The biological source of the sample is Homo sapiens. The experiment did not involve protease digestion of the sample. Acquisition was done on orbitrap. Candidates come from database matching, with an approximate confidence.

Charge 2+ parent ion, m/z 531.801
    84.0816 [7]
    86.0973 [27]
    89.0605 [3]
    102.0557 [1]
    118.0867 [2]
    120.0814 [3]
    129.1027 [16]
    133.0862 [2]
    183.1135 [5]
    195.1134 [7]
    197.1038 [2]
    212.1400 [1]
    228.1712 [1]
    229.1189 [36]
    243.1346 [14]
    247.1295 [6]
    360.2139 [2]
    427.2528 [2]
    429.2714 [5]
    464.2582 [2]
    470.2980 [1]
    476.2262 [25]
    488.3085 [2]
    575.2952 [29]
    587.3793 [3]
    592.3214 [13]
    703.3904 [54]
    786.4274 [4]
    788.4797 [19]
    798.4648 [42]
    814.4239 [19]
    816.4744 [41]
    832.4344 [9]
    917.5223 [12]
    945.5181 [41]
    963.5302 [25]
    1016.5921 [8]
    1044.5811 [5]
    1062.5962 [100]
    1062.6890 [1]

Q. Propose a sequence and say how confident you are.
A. GRFDVKIEV (99%)

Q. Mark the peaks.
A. K-NH3 immonium at 84.0816 | L/I immonium at 86.0973 | E immonium at 102.0557 | y1 at 118.0867 | F immonium at 120.0814 | b2-NH3 at 197.1038 | VK internal at 228.1712 | y2-H2O at 229.1189 | IE internal at 243.1346 | y2 at 247.1295 | y3 at 360.2139 | b8-H2O++ at 464.2582 | y4-H2O at 470.2980 | b4 at 476.2262 | y4 at 488.3085 | b5 at 575.2952 | y5 at 587.3793 | b6 at 703.3904 | a7 at 788.4797 | b7-H2O at 798.4648 | b7 at 816.4744 | a8 at 917.5223 | b8 at 945.5181 | precursor at 1062.5962

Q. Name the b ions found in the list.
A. b4, b5, b6, b7 and b8.